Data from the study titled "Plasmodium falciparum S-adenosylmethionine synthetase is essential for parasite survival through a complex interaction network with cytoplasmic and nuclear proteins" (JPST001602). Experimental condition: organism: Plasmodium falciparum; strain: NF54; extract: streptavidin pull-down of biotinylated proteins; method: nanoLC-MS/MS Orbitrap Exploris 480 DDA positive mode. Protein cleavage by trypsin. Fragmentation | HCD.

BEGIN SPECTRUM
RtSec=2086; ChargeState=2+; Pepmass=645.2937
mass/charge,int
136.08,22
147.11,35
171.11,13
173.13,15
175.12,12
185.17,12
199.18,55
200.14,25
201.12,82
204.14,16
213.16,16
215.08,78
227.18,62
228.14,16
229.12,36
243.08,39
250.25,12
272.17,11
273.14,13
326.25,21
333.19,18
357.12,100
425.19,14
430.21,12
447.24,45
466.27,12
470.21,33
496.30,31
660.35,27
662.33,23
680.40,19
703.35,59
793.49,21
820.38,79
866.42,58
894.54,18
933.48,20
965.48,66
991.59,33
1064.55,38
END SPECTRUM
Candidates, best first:
- C[Pyro-carbamidomethyl]VNLC[Carbamidomethyl]NVNWK	0.75
- something unlisted	0.25
Fragment matches: 357.12 (b3) | 820.38 (y6) | 215.08 (a2) | 447.24 (y3) | 243.08 (b2) | 147.11 (y1) | 470.21 (b4) | 660.35 (y5) | 333.19 (y2) | 430.21 (y3-NH3)